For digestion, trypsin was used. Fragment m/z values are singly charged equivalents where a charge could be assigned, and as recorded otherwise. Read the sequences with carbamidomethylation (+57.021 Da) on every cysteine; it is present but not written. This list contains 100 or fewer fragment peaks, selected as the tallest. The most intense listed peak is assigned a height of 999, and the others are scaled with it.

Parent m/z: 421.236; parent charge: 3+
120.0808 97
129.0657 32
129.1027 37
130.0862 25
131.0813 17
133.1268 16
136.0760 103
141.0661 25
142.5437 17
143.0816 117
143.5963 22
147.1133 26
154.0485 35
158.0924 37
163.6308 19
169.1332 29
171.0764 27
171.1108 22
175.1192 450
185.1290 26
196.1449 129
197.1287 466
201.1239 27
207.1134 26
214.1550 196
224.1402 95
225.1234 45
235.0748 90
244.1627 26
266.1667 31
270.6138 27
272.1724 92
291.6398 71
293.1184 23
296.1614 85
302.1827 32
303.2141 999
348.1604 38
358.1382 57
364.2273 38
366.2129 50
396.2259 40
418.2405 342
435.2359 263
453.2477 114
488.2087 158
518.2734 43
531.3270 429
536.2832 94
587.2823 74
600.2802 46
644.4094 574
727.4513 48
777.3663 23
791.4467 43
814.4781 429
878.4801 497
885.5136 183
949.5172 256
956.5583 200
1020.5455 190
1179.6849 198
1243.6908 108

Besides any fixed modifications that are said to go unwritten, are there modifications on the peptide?
Yep: oxidation on M6.

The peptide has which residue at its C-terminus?
Arginine, symbol R.

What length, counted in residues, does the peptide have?
The peptide is 11 residues long.

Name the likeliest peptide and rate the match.
QLAASM[Oxidation]LLDKR
Match confidence: firm, 99%

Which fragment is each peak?
ion	m/z
y_1	175.1192
y_2	303.2141
y_3	418.2405
y_4	531.3270
y_4²⁺	266.1667
y_5	644.4094
y_6	791.4467
y_6²⁺	396.2259
y_7	878.4801
y_8	949.5172
y_9	1020.5455
y_1-NH3	158.0924
y_2-NH3²⁺	143.5963
y_6-CH4SO	727.4513
y_6-CH4SO²⁺	364.2273
y_7-CH4SO	814.4781
y_8-CH4SO	885.5136
y_9-CH4SO	956.5583
b_2-H2O	224.1402
b_2-NH3	225.1234
b_3-NH3	296.1614
b_4-H2O	366.2129
b_5-H2O	453.2477
b_6-H2O	600.2802
a_2	214.1550
AA internal	143.0816
LA internal	185.1290
SM[Oxidation] internal	235.0748
SM[Oxidation]L internal	348.1604